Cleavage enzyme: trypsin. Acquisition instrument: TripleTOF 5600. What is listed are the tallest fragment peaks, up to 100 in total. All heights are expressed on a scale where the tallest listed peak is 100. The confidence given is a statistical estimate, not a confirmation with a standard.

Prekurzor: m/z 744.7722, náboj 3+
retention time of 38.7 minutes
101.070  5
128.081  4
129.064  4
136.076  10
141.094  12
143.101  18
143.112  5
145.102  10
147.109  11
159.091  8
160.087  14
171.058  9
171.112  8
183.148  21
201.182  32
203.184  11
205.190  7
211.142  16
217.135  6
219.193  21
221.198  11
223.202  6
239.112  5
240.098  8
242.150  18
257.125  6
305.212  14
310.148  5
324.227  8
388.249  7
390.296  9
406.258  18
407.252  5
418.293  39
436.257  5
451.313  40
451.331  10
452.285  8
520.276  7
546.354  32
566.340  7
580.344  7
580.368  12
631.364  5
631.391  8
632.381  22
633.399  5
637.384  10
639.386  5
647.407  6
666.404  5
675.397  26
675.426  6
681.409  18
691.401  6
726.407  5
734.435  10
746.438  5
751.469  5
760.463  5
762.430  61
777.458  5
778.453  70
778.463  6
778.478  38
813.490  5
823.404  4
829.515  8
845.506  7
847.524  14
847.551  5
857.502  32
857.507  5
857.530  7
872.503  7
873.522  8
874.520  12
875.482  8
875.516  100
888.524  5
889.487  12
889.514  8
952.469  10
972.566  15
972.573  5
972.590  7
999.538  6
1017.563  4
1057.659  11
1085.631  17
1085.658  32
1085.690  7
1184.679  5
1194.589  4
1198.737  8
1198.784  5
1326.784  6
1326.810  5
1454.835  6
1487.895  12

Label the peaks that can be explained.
{"451.313": "y1+", "580.368": "y2+", "681.409": "y3+", "778.463": "y4+", "418.293": "b1+", "546.354": "b2+", "675.397": "b3+", "762.430": "b4+", "875.516": "b5+", "972.566": "b6+", "1085.658": "b7+", "1198.737": "b8+", "1326.784": "b9+", "1454.835": "b10+", "760.463": "y4-H2O+", "888.524": "y5-H2O+", "889.487": "y5-NH3+", "1017.563": "y6-NH3+", "857.502": "b5-H2O+", "390.296": "a1+", "647.407": "a3+", "734.435": "a4+", "847.524": "a5+", "1057.659": "a7+", "324.227": "int LPI", "452.285": "int PILQ", "580.344": "int PILQQ", "101.070": "immonium Q", "305.212": "intact tag"}

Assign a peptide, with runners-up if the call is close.
[iTRAQ8plex]-LQESLPILQQPTEK[iTRAQ8plex] (very strong, 99%)

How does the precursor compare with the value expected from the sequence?
Theoretical m/z = 744.7735, thus error = -1.7 ppm.

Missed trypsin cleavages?
None.

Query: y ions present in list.
y1, y2, y3 and y4.

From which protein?
Perilipin-3 (Plin3, Q9DBG5), residues 103 to 116.